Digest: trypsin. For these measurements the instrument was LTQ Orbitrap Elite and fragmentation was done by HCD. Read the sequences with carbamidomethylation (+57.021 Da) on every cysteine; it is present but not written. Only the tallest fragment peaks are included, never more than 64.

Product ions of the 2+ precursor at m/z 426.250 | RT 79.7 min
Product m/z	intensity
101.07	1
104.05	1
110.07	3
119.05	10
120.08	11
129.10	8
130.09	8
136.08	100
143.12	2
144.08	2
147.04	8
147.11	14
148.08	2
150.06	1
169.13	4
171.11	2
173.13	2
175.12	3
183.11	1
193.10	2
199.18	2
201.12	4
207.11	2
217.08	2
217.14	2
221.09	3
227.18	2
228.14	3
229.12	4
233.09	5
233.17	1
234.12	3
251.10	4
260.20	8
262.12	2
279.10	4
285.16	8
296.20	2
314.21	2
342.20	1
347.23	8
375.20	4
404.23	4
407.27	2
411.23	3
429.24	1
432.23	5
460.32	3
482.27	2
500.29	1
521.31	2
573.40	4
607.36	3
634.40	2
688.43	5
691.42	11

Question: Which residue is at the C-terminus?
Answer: Lysine, K.

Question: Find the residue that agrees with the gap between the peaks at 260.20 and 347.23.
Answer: Delta = 87.03; match: serine (S) (residue mass 87.03).

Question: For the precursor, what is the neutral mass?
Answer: 850.485 Da, calculated as (m/z − 1.00728) × 2.

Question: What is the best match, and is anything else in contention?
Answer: YDLISLK
Estimated confidence: confident
Alternative assignments: nothing close

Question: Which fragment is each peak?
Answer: 129.10 is y1-H2O, 130.09 is y1-NH3, 136.08 is Imm-Y, 147.11 is y1, 173.13 is internal-IS-CO, 183.11 is internal-IS-H2O, 199.18 is internal-LI-CO, 201.12 is internal-IS, 227.18 is internal-LI, 229.12 is internal-DL, 251.10 is a2, 260.20 is y2, 279.10 is b2, 296.20 is internal-LIS-H2O, 314.21 is internal-LIS, 342.20 is internal-DLI, 347.23 is y3, 429.24 is internal-DLIS, 460.32 is y4, 573.40 is y5, 688.43 is y6

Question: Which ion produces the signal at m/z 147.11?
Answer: Assignment for m/z 147.11: y1, i.e. the last residue (K), charge 1+.

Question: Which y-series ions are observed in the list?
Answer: y1, y2, y3, y4, y5 and y6.

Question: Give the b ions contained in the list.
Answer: b2.